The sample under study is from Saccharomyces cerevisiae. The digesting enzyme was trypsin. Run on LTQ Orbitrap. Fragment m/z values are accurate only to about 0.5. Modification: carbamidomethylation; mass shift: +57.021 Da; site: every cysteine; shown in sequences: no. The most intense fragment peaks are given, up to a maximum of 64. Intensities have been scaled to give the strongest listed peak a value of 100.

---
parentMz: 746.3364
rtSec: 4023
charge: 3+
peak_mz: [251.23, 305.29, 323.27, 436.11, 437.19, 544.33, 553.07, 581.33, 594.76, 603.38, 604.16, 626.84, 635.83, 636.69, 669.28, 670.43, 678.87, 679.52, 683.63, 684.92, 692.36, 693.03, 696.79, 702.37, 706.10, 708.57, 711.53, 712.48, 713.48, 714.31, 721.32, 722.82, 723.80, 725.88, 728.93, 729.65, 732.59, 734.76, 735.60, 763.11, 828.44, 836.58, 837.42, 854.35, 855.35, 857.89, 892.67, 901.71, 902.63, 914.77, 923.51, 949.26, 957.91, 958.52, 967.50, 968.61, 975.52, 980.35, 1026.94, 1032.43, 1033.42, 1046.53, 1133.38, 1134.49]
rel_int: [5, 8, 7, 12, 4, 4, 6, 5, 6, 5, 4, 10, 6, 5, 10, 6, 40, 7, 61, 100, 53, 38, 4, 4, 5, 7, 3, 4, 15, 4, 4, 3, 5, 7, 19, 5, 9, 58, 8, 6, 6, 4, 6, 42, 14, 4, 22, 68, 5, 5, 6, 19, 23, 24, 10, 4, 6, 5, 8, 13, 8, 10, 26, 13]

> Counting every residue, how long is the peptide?
The peptide has 20 residues.

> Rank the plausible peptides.
NAHISSEDIHTGFDSSFMNK 0.99

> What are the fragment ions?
{"y6": 713.48, "y7": 828.44, "y8": 975.52, "y9": 1032.43, "y10": 1133.38, "y11(2+)": 635.83, "y12(2+)": 692.36, "y15(2+)": 857.89, "y16(2+)": 901.71, "y17(2+)": 957.91, "y18(2+)": 1026.94, "y18(3+)": 684.92, "b3": 323.27, "b4": 436.11, "b8": 854.35, "b9": 967.50, "b11(2+)": 603.38, "b14(2+)": 763.11, "b17(2+)": 923.51, "y11-H2O(2+)": 626.84, "b7-H2O": 721.32, "b8-NH3": 837.42, "b4 M+1": 437.19, "y6 M+1": 714.31, "b8 M+1": 855.35, "b9 M+1": 968.61, "y9 M+1": 1033.42, "y10 M+1": 1134.49}

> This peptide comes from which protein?
Hsp90 co-chaperone Cdc37 (CDC37, P06101), residues 168 to 187.

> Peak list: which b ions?
b3, b4, b8, b9, b11, b14 and b17.